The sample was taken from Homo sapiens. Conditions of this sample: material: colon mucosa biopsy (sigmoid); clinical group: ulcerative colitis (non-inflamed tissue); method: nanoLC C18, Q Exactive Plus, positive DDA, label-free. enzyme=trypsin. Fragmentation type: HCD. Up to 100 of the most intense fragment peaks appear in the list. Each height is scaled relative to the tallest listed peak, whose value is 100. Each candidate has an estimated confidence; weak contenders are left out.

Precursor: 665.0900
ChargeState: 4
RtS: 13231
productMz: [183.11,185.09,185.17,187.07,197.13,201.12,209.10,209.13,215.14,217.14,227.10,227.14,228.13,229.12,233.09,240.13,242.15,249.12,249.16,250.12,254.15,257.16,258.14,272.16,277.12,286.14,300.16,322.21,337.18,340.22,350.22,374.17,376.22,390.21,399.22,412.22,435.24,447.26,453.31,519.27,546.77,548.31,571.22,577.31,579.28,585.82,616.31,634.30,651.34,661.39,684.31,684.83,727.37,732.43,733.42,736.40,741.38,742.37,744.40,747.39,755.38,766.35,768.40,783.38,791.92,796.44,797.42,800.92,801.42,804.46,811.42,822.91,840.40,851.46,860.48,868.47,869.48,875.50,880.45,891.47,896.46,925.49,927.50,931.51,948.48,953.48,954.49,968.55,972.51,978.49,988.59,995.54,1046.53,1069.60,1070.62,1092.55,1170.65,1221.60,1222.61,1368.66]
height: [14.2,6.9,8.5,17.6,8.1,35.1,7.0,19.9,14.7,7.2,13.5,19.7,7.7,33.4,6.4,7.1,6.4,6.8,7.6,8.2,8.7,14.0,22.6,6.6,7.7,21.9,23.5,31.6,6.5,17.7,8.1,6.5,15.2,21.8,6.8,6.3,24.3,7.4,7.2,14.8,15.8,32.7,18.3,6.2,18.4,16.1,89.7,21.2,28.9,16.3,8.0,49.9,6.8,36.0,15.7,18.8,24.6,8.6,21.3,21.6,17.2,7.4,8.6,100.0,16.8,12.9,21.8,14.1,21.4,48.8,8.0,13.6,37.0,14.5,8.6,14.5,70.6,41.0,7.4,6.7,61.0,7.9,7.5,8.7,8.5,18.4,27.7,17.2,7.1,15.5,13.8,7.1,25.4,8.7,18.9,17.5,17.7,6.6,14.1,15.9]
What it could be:
* GGNTLTGLALNYIFENSFKPEAGSR as its M+1 isotope (confidence 0.75)
* GGN(+0.98)TLTGLALNYIFENSFKPEAGSR (confidence 0.10)
Source protein: Collagen alpha-1(XIV) chain (COL14A1, Q05707)
Neutral mass: 2656.331 Da (M+1 peak)
Assignments (first sequence):
616.31 y6
684.83 y12²⁺
741.38 y13²⁺
390.21 y4
744.40 y7
1092.55 y10
1368.66 y12
546.77 y10²⁺
978.49 y9
1222.61 y11 isotope
822.91 y14²⁺
768.40 b9-NH3
727.37 y7-NH3
891.47 y8
1221.60 y11